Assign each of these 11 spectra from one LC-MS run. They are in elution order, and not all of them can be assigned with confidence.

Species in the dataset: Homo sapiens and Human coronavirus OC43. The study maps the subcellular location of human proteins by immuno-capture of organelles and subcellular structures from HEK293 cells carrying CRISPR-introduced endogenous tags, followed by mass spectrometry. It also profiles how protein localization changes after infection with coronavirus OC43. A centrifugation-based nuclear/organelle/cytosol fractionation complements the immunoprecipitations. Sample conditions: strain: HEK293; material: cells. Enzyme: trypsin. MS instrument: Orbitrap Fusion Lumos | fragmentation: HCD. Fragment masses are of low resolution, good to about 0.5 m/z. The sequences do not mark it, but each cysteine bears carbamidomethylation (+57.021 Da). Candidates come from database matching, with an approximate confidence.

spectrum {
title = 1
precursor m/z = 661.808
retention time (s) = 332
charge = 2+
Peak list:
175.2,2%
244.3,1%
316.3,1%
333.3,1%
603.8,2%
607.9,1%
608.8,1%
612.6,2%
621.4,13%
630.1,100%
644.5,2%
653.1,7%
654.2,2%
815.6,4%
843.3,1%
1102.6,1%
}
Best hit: RNNEETVM(+15.99)SAR
Confidence: fairly high
Theoretical neutral mass: 1321.6045 Da; Intensity explained: 10%; Backbone bonds with an ion: 2 of 10; Organism: Homo sapiens; Order not fixed by the main ion series: R1-V7, M8-A10
Interpreted peaks:
- 175.2: y1
- 843.3: b7
- 815.6: a7
- 653.1: prec-H2O 2+

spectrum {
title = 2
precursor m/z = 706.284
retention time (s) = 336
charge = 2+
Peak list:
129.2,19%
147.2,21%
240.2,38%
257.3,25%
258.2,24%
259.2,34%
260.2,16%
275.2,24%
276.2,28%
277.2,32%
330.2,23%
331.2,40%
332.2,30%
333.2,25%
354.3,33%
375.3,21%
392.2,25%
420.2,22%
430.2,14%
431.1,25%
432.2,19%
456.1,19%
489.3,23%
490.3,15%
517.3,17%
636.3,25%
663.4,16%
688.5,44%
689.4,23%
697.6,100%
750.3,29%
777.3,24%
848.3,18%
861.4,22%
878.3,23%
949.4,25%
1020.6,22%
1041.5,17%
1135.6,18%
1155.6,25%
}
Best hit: M(+15.99)EDATANGQEDSK
Confidence: high
Theoretical neutral mass: 1410.5569 Da; Intensity explained: 38%; Backbone bonds with an ion: 7 of 12; Organism: Homo sapiens; Order not fixed by the main ion series: M1-E2, G8-S12
Interpreted peaks:
- 147.2: y1
- 663.4: y6
- 777.3: y7
- 848.3: y8
- 949.4: y9
- 1020.6: y10
- 1135.6: y11
- 277.2: b2
- 392.2: b3
- 129.2: y1-H2O
- 331.2: y3-H2O
- 259.2: b2-H2O
- 697.6: prec-H2O 2+

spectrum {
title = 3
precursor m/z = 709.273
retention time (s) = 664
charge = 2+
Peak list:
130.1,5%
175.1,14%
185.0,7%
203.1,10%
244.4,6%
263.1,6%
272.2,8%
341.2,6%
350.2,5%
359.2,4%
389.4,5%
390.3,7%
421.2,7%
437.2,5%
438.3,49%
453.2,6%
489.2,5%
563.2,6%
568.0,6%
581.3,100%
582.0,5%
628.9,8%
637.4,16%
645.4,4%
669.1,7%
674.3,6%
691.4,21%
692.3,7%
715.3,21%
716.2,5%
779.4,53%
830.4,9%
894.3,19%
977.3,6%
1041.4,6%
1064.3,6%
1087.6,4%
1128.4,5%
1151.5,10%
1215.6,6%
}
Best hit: TTSSM(+15.99)DPNDMM(+15.99)R
Confidence: low
Alternatives: TTSSM(+15.99)DPNDM(+15.99)MR (low)
These differ only in where the modification sits.
Organism: Homo sapiens
Interpreted peaks (first sequence):
- 453.2: y3
- 779.4: y6
- 390.3: y6 2+
- 894.3: y7
- 1041.4: y8
- 1128.4: y9
- 1215.6: y10
- 203.1: b2
- 185.0: b2-H2O
- 272.2: b3-H2O
- 359.2: b4-H2O
- 175.1: y1 or a2

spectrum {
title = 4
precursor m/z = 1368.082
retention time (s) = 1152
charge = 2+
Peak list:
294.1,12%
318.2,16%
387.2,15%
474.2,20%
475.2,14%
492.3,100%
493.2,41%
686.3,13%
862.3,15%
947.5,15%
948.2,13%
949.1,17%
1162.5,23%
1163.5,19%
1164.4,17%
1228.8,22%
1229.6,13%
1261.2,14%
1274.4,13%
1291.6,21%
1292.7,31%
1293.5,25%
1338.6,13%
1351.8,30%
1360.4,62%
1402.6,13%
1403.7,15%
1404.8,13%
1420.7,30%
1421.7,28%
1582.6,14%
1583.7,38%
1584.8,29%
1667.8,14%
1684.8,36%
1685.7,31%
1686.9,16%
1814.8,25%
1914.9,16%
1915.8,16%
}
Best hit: SETSTSDNTETYQENTSSSGHPTFK
Confidence: fairly high
Theoretical neutral mass: 2734.1478 Da; Intensity explained: 36%; Backbone bonds with an ion: 8 of 24; Organism: Homo sapiens; Order not fixed by the main ion series: S1-T3, S4-T11, Y12-Q13, N15-T16, G20-H21, P22-T23, F24-K25
Interpreted peaks:
- 294.1: y2
- 492.3: y4
- 686.3: y6
- 947.5: y9
- 1162.5: y11
- 1291.6: y12
- 1582.6: y14
- 318.2: b3
- 474.2: y4-H2O
- 1402.6: y13-NH3
- 387.2: b4-H2O
- 493.2: y4 isotope
- 1163.5: y11 isotope
- 1403.7: y13-NH3 isotope

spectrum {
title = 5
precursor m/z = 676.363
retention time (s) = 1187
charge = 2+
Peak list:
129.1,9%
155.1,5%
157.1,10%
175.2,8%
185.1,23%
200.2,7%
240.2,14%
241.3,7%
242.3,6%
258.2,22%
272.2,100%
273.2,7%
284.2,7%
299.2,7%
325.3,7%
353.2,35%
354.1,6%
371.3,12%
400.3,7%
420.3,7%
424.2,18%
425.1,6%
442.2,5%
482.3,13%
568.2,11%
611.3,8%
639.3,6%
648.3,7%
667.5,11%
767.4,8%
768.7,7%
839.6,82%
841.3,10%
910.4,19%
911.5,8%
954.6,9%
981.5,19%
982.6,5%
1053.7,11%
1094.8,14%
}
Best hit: WAPGAREAAAPVR
Confidence: high
Theoretical neutral mass: 1350.7157 Da; Intensity explained: 54%; Backbone bonds with an ion: 6 of 12; Organism: Homo sapiens; Order not fixed by the main ion series: W1-A2, P3-R6, E7-A8, P11-V12
Interpreted peaks:
- 175.2: y1
- 371.3: y3
- 442.2: y4
- 1094.8: y11
- 258.2: b2
- 639.3: b6
- 839.6: b8
- 420.3: b8 2+
- 910.4: b9
- 981.5: b10
- 157.1: y1-H2O
- 353.2: y3-H2O
- 424.2: y4-H2O
- 240.2: b2-H2O
- 611.3: a6
- 667.5: prec-H2O 2+
- 354.1: y3-H2O isotope
- 425.1: y4-H2O isotope
- 911.5: b9 isotope
- 982.6: b10 isotope

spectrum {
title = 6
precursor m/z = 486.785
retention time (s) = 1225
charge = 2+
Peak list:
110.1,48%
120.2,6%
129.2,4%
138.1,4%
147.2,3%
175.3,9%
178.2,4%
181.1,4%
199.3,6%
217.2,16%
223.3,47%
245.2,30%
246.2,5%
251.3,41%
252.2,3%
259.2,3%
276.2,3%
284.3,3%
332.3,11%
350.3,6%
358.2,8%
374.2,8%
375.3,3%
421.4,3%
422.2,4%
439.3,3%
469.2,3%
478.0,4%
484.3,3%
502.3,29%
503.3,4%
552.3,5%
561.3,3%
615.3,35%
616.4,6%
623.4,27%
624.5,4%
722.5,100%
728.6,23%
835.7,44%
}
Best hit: HLVALYTR
Confidence: high
Theoretical neutral mass: 971.5553 Da; Intensity explained: 55%; Backbone bonds with an ion: 7 of 7; Organism: Homo sapiens; Order not fixed by the main ion series: none
Interpreted peaks:
- 175.3: y1
- 276.2: y2
- 439.3: y3
- 552.3: y4
- 623.4: y5
- 722.5: y6
- 835.7: y7
- 251.3: b2
- 350.3: b3
- 259.2: y2-NH3
- 422.2: y3-NH3
- 332.3: b3-H2O
- 223.3: a2
- 478.0: prec-H2O 2+
- 624.5: y5 isotope

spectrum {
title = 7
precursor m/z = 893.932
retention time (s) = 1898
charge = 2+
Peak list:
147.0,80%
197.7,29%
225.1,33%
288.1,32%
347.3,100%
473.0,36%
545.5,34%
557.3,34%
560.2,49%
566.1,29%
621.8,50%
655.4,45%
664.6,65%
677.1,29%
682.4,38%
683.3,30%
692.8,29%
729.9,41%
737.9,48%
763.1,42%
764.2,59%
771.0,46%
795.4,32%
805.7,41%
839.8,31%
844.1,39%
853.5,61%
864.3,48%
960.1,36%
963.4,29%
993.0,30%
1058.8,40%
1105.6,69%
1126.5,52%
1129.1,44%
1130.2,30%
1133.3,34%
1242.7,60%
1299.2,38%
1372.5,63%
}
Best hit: TSNLEHLECENISLK
Confidence: high
Theoretical neutral mass: 1785.8567 Da; Intensity explained: 17%; Backbone bonds with an ion: 4 of 14; Organism: Homo sapiens; Order not fixed by the main ion series: T1-E5, E8-I12, S13-K15
Interpreted peaks:
- 347.3: y3
- 1105.6: y9
- 1242.7: y10
- 682.4: b6
- 795.4: b7

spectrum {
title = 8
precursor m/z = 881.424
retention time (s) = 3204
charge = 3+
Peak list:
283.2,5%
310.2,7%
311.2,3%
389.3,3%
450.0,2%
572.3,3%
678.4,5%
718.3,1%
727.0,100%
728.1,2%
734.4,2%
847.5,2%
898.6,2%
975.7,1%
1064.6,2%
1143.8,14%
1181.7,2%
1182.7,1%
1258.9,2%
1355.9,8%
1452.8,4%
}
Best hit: ESGSGPSTDTLSAASLPWPPGSSQLGR
Confidence: low
Interpreted peaks:
- 898.6: y9
- 450.0: y9 2+
- 1181.7: y11
- 1452.8: y14
- 727.0: y14 2+
- 1182.7: y11 isotope

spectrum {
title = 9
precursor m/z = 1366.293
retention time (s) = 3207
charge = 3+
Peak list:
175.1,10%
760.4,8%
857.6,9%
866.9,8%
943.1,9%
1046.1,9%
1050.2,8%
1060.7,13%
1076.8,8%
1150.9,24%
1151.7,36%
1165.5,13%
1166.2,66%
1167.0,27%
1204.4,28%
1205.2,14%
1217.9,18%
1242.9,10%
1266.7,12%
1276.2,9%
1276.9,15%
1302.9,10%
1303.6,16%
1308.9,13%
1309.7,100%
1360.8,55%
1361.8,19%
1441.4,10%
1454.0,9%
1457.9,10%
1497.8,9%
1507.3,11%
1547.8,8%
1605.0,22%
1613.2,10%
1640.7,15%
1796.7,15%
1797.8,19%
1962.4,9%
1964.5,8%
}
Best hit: GDEADDERSELISEGRPVETDSESEFPVFPTALTSER
Confidence: low
Interpreted peaks:
- 175.1: y1
- 1217.9: y11
- 1276.2: y23 2+
- 1150.9: b21 2+
- 1302.9: b24 2+
- 760.4: y7-NH3
- 857.6: y8-NH3
- 1360.8: prec-H2O 3+

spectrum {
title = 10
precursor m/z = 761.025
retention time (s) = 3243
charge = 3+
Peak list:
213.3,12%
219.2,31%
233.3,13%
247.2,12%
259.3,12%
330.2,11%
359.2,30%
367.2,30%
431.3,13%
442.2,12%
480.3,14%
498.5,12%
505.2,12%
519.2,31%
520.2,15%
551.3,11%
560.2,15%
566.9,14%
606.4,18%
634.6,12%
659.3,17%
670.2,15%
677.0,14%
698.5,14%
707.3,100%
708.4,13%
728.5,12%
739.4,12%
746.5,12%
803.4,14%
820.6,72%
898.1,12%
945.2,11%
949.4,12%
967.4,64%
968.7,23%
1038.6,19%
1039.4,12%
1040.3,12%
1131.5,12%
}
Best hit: VFEEATSPGPDLAFLTSCPDK
Confidence: high
Theoretical neutral mass: 2280.0620 Da; Intensity explained: 57%; Backbone bonds with an ion: 9 of 20; Organism: Homo sapiens; Order not fixed by the main ion series: V1-F2, A5-L12, P19-K21
Interpreted peaks:
- 359.2: y3
- 519.2: y4
- 606.4: y5
- 707.3: y6
- 820.6: y7
- 967.4: y8
- 1038.6: y9
- 247.2: b2
- 505.2: b4
- 659.3: b6-H2O
- 746.5: b7-H2O
- 219.2: a2
- 803.4: y7-NH3 or y15 2+
- 708.4: y6 isotope
- 1039.4: y9 isotope

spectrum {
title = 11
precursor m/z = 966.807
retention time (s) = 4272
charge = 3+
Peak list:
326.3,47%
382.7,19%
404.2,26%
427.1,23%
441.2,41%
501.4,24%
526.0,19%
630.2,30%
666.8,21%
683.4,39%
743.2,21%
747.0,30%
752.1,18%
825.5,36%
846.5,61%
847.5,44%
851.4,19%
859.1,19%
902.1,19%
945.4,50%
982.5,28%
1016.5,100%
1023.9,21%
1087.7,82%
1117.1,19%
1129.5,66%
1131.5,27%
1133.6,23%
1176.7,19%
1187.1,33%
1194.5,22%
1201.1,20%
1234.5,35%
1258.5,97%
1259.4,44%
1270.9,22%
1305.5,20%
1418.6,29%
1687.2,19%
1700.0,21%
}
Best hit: (-17.03)-QGSLYHEM(+15.99)AIEPLDDIAAVTDILTQR
Confidence: fairly high
Theoretical neutral mass: 2897.4117 Da; Intensity explained: 39%; Backbone bonds with an ion: 6 of 25; Organism: Homo sapiens; Order not fixed by the main ion series: Q1-M8, A9-I10, P12-I16, A17-V19, T20-L23, T24-R26
Interpreted peaks:
- 404.2: y3
- 846.5: y7
- 1087.7: y10
- 945.4: b8
- 1129.5: b10
- 1258.5: b11
- 1016.5: b9 or y9
- 1259.4: b11 isotope